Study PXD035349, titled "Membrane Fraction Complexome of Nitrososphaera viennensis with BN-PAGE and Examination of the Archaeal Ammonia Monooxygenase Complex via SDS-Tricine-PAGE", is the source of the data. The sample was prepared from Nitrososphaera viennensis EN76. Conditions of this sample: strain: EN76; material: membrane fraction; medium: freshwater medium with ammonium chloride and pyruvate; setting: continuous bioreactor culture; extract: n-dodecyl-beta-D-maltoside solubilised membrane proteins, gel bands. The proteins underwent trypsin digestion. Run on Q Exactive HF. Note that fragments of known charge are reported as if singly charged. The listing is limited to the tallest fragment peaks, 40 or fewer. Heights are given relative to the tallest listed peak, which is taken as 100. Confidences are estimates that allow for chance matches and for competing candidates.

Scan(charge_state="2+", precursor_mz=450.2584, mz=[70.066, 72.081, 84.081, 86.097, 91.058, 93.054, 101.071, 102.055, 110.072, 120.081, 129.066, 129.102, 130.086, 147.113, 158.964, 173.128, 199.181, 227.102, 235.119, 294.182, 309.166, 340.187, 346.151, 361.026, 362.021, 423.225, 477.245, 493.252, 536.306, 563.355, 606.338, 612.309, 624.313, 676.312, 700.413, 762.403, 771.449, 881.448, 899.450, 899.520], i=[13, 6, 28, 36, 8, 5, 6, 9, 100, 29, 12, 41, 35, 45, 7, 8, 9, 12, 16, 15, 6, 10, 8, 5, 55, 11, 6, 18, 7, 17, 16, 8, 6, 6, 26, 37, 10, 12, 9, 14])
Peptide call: GAAHGVIFK
Match confidence: high, 99%
Alternatives: none
Mods: none
Chemical formula: C42H66N12O10
Precursor error: -0.3 ppm
Source protein: Copper-exporting P-type ATPase A (copA1, A0A060HNB6)
Residues: 472-480
Measured neutral mass: 898.502 Da
Peak identities: 72.081 is immonium V, 84.081 is immonium K-NH3, 86.097 is immonium L/I, 101.071 is a2, 110.072 is immonium H, 120.081 is immonium F, 129.066 is b2, 129.102 is y1-H2O, 130.086 is y1-NH3, 147.113 is y1, 294.182 is y2, 493.252 is b6, 563.355 is y5, 606.338 is b7, 700.413 is y6, 771.449 is y7